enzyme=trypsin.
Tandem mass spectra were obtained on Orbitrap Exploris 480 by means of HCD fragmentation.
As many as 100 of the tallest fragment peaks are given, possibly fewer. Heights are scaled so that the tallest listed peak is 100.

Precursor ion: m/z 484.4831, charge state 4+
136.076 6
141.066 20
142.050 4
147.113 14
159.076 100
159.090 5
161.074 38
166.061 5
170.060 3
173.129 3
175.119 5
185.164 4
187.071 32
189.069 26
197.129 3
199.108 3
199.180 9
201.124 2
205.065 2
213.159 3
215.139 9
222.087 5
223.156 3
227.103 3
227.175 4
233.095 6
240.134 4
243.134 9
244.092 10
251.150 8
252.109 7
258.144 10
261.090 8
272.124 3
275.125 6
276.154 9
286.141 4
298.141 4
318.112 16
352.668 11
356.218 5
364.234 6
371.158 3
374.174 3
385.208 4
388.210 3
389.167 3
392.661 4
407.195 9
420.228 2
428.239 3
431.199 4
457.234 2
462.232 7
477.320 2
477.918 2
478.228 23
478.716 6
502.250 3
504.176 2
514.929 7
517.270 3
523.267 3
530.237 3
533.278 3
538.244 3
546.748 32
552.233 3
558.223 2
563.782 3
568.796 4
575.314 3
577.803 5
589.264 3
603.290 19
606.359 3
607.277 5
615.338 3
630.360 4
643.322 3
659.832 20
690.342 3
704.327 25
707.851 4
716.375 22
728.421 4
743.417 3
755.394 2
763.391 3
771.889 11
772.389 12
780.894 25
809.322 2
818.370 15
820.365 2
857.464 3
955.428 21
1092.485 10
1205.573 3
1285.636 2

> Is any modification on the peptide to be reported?
Nope.

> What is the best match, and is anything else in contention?
- DAGMELIIHHNPEAMEK (confidence 99%)

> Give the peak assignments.
a2+ 159.076, int. GM-CO 161.074, y9++ 546.748, b2+ 187.071, int. GM 189.069, y6+ 704.327, y13++ 780.894, y4+ 478.228, y12++ 716.375, y8+ 955.428, y11++ 659.832, y10++ 603.290, int. GME 318.112, y7+ 818.370, y1+ 147.113, y13-H2O++ isotope 772.389, y6++ 352.668, y13-H2O++ 771.889, y2-H2O+ 258.144, y9+ 1092.485, b3+ 244.092, y3+ 407.195, int. EL-CO 215.139, int. EL 243.134, int. LI-CO 199.180, y2+ 276.154, int. IH 251.150, int. ME 261.090, int. HN 252.109, int. ME-CO 233.095, int. HH 275.125, int. IIH 364.234, int. ELI 356.218, y5+ 607.277, int. PEA 298.141, int. GMEL 431.199, int. LI 227.175, int. IHHN 502.250, int. IH-CO 223.156, int. HHN 389.167, int. MEL 374.174, int. PE 227.103, int. IHH 388.210, int. PE-CO 199.108, y5-H2O+ 589.264, y10+ 1205.573, int. PEAME 558.223, y12+++ 477.918, int. LIIH 477.320, b5+ 504.176

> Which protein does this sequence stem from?
Sulfate adenylyltransferase subunit 2 (cysD, A1BAB5), residues 92 to 108.